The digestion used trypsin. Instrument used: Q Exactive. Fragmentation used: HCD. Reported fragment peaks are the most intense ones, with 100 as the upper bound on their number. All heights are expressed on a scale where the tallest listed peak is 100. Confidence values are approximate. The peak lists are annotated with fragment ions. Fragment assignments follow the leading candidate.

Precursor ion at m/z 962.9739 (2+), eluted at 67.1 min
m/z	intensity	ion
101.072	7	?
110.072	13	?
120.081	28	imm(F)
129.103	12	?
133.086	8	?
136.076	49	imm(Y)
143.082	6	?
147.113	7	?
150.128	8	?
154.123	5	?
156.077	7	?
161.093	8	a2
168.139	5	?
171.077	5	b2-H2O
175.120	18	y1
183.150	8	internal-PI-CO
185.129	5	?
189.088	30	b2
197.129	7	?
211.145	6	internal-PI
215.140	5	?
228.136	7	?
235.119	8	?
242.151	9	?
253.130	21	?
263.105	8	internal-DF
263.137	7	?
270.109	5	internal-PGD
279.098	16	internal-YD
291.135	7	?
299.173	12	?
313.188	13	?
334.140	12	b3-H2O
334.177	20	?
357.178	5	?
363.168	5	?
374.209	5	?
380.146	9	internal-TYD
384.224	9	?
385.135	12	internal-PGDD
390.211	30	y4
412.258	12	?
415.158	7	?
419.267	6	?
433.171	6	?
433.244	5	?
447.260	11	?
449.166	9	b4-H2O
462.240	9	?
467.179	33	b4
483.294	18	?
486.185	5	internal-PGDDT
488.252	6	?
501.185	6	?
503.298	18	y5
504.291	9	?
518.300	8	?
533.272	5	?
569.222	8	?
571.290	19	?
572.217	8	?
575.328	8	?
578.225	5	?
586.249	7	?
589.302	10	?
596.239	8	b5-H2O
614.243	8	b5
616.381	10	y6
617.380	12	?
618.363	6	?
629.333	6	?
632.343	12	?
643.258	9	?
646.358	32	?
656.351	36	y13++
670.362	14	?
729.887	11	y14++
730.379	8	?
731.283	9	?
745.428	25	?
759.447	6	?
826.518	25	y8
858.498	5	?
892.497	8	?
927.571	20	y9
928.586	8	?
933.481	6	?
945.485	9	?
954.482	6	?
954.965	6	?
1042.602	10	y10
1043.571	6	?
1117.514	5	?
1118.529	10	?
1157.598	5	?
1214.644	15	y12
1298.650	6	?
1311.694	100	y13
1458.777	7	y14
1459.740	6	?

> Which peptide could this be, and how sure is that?
  STYDFPGDDTPIIIGSAR	99%

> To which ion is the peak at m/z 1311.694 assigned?
The m/z 1311.694 peak is y13, meaning the last 13 residues (PGDDTPIIIGSAR), charge 1+.

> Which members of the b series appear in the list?
b2, b4 and b5.

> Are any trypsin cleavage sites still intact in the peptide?
It has none.